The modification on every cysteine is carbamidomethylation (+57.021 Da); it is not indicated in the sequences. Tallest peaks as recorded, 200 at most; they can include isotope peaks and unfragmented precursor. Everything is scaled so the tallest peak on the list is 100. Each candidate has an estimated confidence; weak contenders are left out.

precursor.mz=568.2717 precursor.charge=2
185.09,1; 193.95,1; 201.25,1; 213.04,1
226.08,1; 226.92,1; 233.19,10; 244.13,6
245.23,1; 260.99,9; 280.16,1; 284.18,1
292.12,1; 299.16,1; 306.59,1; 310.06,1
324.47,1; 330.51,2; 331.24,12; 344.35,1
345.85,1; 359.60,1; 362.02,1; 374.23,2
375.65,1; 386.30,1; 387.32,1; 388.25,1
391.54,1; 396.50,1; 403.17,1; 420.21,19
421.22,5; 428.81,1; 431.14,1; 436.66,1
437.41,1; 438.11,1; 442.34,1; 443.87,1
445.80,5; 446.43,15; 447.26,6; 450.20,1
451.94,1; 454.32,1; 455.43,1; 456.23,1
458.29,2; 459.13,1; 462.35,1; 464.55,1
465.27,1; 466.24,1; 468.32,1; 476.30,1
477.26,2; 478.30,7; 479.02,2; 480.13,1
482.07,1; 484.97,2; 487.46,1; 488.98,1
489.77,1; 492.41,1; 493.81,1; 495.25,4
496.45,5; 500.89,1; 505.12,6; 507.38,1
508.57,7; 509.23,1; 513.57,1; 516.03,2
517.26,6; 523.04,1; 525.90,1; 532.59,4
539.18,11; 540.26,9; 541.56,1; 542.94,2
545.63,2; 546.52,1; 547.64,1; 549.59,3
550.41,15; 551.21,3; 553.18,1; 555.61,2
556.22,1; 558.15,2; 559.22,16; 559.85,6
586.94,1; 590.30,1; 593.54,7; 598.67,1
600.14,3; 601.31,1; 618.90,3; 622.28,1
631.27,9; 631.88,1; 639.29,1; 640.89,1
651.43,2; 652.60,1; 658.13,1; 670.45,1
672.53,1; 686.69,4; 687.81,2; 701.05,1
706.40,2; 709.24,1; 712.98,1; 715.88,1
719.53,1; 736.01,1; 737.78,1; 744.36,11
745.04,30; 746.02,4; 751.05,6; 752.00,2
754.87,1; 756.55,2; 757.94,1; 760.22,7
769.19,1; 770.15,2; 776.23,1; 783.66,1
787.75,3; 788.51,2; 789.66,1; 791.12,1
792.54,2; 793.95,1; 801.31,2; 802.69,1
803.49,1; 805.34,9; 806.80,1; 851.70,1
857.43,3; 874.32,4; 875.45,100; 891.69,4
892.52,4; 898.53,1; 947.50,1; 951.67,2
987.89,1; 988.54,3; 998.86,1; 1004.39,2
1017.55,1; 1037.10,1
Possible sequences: {"FLDENWSPK": 0.99}
Elemental formula: C53H74N12O16 | Calculated monoisotopic mass: 1134.5346 Da | Cleavages seen: 7 of 8 | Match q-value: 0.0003 | Residues whose order the peaks leave open: P8-K9
Ions assigned: {"233.19": "a2", "244.13": "y2", "260.99": "b2", "331.24": "y3", "505.12": "b4", "517.26": "y4", "559.22": "p-H2O 2+", "631.27": "y5", "760.22": "y6", "805.34": "b6", "857.43": "y7-H2O", "874.32": "b7-H2O", "875.45": "y7", "892.52": "b7", "988.54": "y8"}

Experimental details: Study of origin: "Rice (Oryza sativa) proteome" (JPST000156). Source species: Oryza sativa. The sample: material: undifferentiated cultured cells; extract: tryptic digest; fraction: IEF fraction 1. For digestion, trypsin was used. Recorded on LTQ Orbitrap. Fragment tolerance: 0.5 m/z.